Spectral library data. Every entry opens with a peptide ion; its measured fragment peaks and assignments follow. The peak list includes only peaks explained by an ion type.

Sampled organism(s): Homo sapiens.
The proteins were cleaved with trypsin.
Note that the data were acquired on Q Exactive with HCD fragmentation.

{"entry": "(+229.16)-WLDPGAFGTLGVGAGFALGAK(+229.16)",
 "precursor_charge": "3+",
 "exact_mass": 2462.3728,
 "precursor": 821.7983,
 "mz": [644.361, 504.335, 869.472, 230.170, 376.276, 120.081, 617.419, 688.457, 447.313, 798.435, 892.547, 1016.541, 1156.600, 1020.604, 1174.612, 416.250, 1073.562, 841.477, 835.526, 1344.713, 529.334, 205.097, 276.134, 963.582],
 "I": [100.0, 99.2, 83.0, 50.9, 49.3, 44.3, 39.6, 29.9, 29.5, 21.3, 21.3, 20.9, 20.2, 18.5, 14.9, 14.0, 13.5, 12.7, 12.0, 10.9, 10.6, 7.6, 7.2, 7.1],
 "assignment": ["b3", "y3", "b6", "intact tag", "y1", "Imm-F", "y4", "y5", "y2", "b5", "y7", "b7", "b9-H2O", "y9", "b9", "b1", "b8", "a6", "y6", "b11", "b2", "int FG", "int GAF", "y8"]}
P(correct): 99%